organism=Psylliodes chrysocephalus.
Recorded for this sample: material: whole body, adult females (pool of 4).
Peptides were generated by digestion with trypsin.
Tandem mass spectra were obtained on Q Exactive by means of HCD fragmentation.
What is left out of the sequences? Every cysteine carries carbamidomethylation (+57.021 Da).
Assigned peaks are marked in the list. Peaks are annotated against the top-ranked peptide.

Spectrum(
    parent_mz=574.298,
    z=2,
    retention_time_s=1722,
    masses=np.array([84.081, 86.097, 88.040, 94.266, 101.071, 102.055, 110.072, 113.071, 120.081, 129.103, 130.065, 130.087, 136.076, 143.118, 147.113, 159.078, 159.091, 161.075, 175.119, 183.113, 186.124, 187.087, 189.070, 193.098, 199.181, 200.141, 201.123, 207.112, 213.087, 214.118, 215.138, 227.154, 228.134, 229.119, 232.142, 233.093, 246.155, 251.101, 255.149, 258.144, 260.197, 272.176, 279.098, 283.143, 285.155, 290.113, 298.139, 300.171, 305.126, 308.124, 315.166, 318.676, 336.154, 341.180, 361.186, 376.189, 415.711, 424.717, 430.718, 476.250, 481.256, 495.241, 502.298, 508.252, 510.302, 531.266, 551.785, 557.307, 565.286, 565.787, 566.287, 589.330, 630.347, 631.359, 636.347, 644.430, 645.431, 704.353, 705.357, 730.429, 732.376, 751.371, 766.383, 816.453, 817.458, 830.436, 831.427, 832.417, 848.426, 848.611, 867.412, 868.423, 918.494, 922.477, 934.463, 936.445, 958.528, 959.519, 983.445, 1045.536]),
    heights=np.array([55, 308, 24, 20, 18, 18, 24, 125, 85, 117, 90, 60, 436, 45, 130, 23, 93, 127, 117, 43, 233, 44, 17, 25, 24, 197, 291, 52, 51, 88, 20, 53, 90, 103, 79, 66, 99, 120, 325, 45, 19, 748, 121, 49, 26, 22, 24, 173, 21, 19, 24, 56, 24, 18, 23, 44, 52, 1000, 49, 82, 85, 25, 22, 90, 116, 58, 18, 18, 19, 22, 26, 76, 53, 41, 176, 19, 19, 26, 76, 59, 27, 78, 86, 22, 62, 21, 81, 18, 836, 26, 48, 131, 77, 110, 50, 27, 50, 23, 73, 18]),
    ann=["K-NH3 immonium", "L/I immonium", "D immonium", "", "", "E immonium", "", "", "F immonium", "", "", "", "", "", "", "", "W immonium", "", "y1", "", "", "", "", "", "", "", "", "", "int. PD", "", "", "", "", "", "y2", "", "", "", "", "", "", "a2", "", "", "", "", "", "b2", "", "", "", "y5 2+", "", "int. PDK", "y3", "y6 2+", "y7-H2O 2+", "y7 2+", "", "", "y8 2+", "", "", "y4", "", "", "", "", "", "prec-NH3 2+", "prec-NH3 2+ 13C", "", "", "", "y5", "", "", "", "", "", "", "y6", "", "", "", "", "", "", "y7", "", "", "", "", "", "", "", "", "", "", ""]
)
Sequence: WLPDKFEGR, very high
Calculated mass: 1146.5822 Da
Matched intensity: 45%
Measured neutral mass: 1146.581 Da
Order taken from the database: none